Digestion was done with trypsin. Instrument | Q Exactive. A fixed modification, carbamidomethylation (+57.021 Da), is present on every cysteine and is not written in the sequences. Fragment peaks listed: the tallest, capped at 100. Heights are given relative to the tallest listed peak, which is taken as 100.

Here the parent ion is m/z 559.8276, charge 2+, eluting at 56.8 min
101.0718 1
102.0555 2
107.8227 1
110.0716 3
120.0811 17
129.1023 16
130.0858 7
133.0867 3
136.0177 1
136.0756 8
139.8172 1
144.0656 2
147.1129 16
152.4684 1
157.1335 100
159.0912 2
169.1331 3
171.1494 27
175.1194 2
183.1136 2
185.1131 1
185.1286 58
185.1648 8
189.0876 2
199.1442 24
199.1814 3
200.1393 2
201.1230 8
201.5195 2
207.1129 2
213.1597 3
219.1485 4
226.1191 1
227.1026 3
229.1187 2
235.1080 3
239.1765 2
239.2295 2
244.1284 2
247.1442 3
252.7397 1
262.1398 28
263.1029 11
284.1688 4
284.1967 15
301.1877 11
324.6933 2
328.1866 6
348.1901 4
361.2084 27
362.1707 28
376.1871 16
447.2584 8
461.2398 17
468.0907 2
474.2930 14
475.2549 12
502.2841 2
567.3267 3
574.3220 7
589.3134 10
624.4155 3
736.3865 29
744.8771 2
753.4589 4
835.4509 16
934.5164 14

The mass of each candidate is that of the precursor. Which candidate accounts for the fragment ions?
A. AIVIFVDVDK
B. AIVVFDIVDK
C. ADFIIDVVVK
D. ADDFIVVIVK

Final answer: B, AIVVFDIVDK.

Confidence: 0.99
Peak labels: imm(F) = 120.0811, y1-H2O = 129.1023, y1-NH3 = 130.0858, y1 = 147.1129, a2 = 157.1335, int. VV-CO = 171.1494, b2 = 185.1286, int. IV-CO = 185.1648, int. VV = 199.1442, int. DI-CO = 201.1230, int. IV = 213.1597, int. VF-CO = 219.1485, int. DI = 229.1187, int. FD-CO = 235.1080, y2-H2O = 244.1284, int. VF = 247.1442, y2 = 262.1398, int. FD = 263.1029, b3 = 284.1967, int. DIV = 328.1866, y3 = 361.2084, int. VFD = 362.1707, int. FDI = 376.1871, int. VVFD = 461.2398, y4 = 474.2930, int. VFDI = 475.2549, y5 = 589.3134, y6 = 736.3865, y7 = 835.4509, y8 = 934.5164